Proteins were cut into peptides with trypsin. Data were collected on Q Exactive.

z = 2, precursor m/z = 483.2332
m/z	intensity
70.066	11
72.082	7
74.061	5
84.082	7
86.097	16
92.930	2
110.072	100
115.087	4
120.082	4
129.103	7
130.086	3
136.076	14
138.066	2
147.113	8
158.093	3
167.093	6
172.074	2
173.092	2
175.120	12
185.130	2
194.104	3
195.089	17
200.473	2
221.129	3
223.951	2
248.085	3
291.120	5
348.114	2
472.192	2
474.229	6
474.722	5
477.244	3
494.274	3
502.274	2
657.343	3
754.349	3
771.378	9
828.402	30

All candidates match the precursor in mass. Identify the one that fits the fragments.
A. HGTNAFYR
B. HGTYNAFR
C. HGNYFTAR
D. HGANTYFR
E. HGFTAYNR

Answer: C (HGNYFTAR). The matched b and y ions number 4 for A, 4 for B, 7 for C, 4 for D and 4 for E.

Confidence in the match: 99%
Ions assigned: y1 (175.120), y4 (494.274), y5 (657.343), y6 (771.378), y7 (828.402), b2 (195.089), b4 (472.192), y1-NH3 (158.093), y4-NH3 (477.244), y6-NH3 (754.349), b3-H2O (291.120), a2 (167.093), prec-H2O++ (474.229), prec-NH3++ (474.722), internal GN (172.074), internal TA (173.092), imm. T (74.061), imm. H (110.072), imm. F (120.082), imm. Y (136.076)